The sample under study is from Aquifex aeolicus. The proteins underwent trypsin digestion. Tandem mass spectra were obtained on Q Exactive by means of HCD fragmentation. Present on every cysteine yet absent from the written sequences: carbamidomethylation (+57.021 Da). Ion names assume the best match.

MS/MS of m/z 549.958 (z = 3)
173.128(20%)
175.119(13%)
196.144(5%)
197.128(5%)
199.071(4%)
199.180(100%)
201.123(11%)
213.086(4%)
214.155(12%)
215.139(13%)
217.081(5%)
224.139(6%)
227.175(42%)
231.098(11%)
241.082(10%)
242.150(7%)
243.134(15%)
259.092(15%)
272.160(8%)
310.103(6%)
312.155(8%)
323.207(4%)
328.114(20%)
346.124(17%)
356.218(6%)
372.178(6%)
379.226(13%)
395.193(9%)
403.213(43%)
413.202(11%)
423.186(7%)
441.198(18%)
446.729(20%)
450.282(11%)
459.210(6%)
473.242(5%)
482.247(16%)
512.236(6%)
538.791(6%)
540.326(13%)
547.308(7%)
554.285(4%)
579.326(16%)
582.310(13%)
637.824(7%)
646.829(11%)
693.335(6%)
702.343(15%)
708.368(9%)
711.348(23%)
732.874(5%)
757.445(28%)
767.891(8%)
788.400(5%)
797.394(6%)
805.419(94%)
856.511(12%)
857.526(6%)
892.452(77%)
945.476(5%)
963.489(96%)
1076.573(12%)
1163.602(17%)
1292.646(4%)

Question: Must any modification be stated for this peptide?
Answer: No.

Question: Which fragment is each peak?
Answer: 175.12 = y1, 450.28 = y3, 579.33 = y4, 708.37 = y5, 805.42 = y6, 403.21 = y6++, 892.45 = y7, 446.73 = y7++, 963.49 = y8, 482.25 = y8++, 1076.57 = y9, 538.79 = y9++, 1163.60 = y10, 582.31 = y10++, 1292.65 = y11, 646.83 = y11++, 711.35 = y12++, 767.89 = y13++, 227.18 = b2, 356.22 = b3, 788.40 = y6-NH3, 945.48 = y8-H2O, 473.24 = y8-H2O++, 637.82 = y11-H2O++, 702.34 = y12-H2O++, 554.29 = b5-H2O, 199.18 = a2, 173.13 = SI-CO internal, 199.07 = ES-H2O internal, 201.12 = SI internal, 215.14 = LE-CO internal, 217.08 = ES internal, 231.10 = EE-CO internal, 241.08 = EE-H2O internal, 243.13 = LE internal, 259.09 = EE internal, 272.16 = SIA internal, 328.11 = EES-H2O internal, 346.12 = EES internal, 372.18 = LEE internal, 459.21 = LEES internal

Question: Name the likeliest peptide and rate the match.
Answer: LLEESIASPEEFKR, almost certain

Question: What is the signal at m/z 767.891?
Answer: The peak at m/z 767.891 is the ion y13++, which here means the last 13 residues (LEESIASPEEFKR), charge 2+.

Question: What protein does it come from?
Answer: Small ribosomal subunit protein bS1 (rpsA, O67462), residues 7 to 20.

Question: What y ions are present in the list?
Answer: y1, y3, y4, y5, y6, y7, y8, y9, y10, y11, y12 and y13.